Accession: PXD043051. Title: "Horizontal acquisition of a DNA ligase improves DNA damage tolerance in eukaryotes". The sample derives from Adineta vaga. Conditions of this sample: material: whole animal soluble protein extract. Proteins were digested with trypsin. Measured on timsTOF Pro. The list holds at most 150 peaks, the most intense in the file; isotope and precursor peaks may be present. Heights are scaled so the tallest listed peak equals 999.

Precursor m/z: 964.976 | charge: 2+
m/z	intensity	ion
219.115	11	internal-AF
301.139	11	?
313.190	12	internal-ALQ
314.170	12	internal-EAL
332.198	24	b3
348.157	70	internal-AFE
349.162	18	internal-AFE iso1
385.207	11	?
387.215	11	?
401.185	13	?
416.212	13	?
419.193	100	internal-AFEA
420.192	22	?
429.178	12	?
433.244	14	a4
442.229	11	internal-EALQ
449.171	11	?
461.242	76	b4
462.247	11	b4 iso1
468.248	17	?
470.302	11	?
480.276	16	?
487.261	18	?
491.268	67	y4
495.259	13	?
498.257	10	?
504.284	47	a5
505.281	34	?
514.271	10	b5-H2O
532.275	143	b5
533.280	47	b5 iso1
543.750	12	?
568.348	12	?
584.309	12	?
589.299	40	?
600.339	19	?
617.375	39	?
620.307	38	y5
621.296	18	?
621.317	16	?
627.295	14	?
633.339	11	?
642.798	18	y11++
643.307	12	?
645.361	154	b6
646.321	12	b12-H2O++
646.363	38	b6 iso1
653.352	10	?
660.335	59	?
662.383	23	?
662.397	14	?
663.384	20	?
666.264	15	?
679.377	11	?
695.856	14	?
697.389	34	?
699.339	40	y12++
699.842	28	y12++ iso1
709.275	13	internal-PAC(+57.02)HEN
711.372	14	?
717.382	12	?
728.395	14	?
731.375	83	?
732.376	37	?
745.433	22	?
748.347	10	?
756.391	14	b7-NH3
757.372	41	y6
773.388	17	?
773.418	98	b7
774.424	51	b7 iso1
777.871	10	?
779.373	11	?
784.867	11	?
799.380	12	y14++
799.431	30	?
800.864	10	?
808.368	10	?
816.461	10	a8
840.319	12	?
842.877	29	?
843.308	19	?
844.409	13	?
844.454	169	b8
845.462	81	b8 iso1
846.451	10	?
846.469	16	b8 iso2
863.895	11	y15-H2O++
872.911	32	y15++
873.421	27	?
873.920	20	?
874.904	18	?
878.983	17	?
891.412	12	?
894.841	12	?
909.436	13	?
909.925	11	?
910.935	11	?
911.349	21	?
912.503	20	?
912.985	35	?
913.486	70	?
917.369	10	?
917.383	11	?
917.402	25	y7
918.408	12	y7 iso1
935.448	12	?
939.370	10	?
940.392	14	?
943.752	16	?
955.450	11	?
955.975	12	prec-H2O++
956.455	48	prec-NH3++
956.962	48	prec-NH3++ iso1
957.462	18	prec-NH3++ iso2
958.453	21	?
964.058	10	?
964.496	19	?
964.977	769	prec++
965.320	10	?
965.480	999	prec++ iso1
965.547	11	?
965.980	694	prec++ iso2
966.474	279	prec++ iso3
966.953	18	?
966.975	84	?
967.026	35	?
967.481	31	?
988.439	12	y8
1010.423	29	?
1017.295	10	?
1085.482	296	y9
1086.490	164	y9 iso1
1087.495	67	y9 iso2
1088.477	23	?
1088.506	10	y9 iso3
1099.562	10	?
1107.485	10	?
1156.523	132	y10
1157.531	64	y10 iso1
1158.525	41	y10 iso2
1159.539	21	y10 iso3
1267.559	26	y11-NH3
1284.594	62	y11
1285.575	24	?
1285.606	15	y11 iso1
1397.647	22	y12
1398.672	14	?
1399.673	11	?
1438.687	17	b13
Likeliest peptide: IAFEALQAPAC(+57.02)HENMVK (99%)
Modified residues: carbamidomethylation on C11
Chemical formula: C84H133N23O25S2
Calculated monoisotopic mass: 1927.9284 Da
Intensity explained: 76%
Bonds covered: 12 of 16
Precursor neutral mass: 1927.937 Da